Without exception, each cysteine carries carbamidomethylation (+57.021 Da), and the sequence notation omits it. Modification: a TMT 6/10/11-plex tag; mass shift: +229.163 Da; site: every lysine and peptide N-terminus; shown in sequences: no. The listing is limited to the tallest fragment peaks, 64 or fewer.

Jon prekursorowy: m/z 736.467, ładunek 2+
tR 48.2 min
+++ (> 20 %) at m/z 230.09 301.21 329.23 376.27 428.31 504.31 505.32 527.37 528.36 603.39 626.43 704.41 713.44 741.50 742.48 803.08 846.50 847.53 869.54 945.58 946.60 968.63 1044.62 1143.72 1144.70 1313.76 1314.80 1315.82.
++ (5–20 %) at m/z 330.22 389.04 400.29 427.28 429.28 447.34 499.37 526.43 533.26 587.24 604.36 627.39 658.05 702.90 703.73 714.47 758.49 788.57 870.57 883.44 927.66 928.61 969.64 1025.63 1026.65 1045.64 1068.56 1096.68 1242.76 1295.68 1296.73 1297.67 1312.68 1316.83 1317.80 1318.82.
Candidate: VVVVDQVGAK
Certainty: 99%
Other possibilities: -
Modifications: only the fixed ones
Chemical formula: C61[13C]8H120N14[15N]2O18
Explained intensity: 69%
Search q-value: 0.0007
Neutral mass: 1470.919 Da
Interpreted peaks: 376.27: y1, 447.34: y2, 504.31: y3, 603.39: y4, 846.50: y6, 945.58: y7, 1044.62: y8, 1143.72: y9, 329.23: b1, 428.31: b2, 527.37: b3, 626.43: b4, 741.50: b5, 869.54: b6, 968.63: b7, 1025.63: b8, 1096.68: b9, 301.21: a1, 400.29: a2, 499.37: a3, 713.44: a5 or y5-H2O, 505.32: y3 isotope, 528.36: b3 isotope, 604.36: y4 isotope, 627.39: b4 isotope, 742.48: b5 isotope, 847.53: y6 isotope, 870.57: b6 isotope, 946.60: y7 isotope, 969.64: b7 isotope, 1045.64: y8 isotope, 1144.70: y9 isotope

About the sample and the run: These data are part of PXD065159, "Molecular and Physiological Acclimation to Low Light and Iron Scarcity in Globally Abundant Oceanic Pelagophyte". Sample species: Pelagomonas calceolata. The proteins underwent trypsin digestion. Fragmentation: CID; instrument: LTQ Orbitrap Velos. Fragment tolerance: 0.5 m/z.